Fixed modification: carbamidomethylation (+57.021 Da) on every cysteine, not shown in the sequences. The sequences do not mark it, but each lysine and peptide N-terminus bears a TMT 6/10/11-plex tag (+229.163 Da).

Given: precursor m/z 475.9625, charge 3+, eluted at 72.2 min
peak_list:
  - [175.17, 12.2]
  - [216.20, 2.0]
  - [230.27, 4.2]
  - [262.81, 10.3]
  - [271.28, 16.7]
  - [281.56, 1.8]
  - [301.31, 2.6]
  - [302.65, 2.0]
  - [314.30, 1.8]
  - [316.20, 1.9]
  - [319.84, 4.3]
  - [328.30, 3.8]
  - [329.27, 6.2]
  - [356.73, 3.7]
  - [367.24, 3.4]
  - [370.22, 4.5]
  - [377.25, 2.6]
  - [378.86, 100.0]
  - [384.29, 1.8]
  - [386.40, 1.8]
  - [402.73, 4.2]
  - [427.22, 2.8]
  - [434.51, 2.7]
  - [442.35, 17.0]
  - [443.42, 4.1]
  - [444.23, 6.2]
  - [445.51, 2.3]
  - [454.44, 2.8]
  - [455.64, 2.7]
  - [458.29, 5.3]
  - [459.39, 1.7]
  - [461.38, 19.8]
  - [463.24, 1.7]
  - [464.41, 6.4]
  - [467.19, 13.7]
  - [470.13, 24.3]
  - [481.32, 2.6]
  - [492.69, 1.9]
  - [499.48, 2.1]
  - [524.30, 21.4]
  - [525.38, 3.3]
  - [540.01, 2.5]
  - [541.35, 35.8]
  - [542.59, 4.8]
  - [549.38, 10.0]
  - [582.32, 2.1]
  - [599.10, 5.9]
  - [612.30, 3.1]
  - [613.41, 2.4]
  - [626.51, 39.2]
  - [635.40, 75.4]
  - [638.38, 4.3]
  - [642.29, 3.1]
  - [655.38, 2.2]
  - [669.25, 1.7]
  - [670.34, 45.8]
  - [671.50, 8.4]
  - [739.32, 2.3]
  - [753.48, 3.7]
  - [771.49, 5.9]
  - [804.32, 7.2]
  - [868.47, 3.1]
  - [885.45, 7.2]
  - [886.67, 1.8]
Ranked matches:
  VLVETNPLRR (prob. 99%)
Modifications: only the fixed ones
Intensity explained: 61%
Cleavages seen: 6 of 9
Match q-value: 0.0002
Protein: Clathrin heavy chain (PAPYR_10260, A0ABQ8U846)
Location: 953-962
Taxon: Paratrimastix pyriformis
Measured neutral mass: 1424.866 Da
Assigned peaks:
m/z 175.17: y1
m/z 444.23: y3
m/z 655.38: y5
m/z 328.30: y5²⁺
m/z 378.86: y6²⁺
m/z 549.38: y9²⁺
m/z 329.27: b1
m/z 442.35: b2
m/z 670.34: b4
m/z 771.49: b5
m/z 626.51: b9²⁺
m/z 427.22: y3-NH3
m/z 524.30: y4-NH3
m/z 638.38: y5-NH3
m/z 753.48: b5-H2O
m/z 301.31: a1
m/z 271.28: y4²⁺ or b3²⁺
m/z 541.35: y4 or b3
m/z 470.13: prec-H2O³⁺
m/z 525.38: y4-NH3 M+1
m/z 671.50: b4 M+1

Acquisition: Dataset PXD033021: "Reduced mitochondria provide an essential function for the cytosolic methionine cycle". The sample comes from Paratrimastix pyriformis. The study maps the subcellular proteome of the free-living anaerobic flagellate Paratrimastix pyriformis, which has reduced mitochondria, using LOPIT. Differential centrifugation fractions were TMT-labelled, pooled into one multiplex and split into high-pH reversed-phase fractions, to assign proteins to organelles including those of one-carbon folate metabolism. Sample details: material: cells; tmt channels: differential centrifugation subcellular fractions (LOPIT). The digestion used trypsin. How were the spectra acquired? On Orbitrap Fusion, using CID. Fragment m/z values are accurate only to about 0.5.